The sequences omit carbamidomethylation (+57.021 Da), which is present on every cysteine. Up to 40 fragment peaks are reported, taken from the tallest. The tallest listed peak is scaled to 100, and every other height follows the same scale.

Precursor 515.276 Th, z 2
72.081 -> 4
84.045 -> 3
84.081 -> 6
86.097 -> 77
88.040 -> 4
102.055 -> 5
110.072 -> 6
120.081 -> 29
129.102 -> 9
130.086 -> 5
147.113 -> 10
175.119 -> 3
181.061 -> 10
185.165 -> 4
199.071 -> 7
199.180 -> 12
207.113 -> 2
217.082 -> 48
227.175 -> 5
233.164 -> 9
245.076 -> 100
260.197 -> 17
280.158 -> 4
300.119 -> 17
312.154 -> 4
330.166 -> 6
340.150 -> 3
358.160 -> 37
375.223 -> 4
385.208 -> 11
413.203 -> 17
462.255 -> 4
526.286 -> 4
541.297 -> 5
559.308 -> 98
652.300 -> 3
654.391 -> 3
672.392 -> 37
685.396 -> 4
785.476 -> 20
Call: DEIIPSDIK (0.99)
Molecular formula: C45H76N10O17; Calculated mass: 1028.5390 Da; Protein: 40S ribosomal protein S3 (NEZAVI_LOCUS4029, A0A9P0GZE3); Residues whose order the peaks leave open: D1-E2
Fragment annotation:
72.081 -> 4 n/a
84.045 -> 3 imm E-H2O
84.081 -> 6 imm K-NH3
86.097 -> 77 imm L/I
88.040 -> 4 a1
102.055 -> 5 imm E
110.072 -> 6 n/a
120.081 -> 29 n/a
129.102 -> 9 y1-H2O
130.086 -> 5 y1-NH3
147.113 -> 10 y1
175.119 -> 3 n/a
181.061 -> 10 n/a
185.165 -> 4 n/a
199.071 -> 7 n/a
199.180 -> 12 int II-CO
207.113 -> 2 n/a
217.082 -> 48 a2
227.175 -> 5 int II
233.164 -> 9 n/a
245.076 -> 100 b2
260.197 -> 17 y2
280.158 -> 4 y5²⁺
300.119 -> 17 int PSD
312.154 -> 4 n/a
330.166 -> 6 a3
340.150 -> 3 b3-H2O
358.160 -> 37 b3
375.223 -> 4 y3
385.208 -> 11 n/a
413.203 -> 17 int IPSD
462.255 -> 4 y4
526.286 -> 4 n/a
541.297 -> 5 y5-H2O
559.308 -> 98 y5
652.300 -> 3 n/a
654.391 -> 3 n/a
672.392 -> 37 y6
685.396 -> 4 n/a
785.476 -> 20 y7

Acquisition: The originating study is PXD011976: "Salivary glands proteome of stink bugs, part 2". Taxon: Nezara viridula. Sample conditions: material: salivary glands; sex and stage: mature female; extract: soluble protein extract, trypsin digest. The protein sample was treated with trypsin for digestion. Spectra from Q Exactive Plus.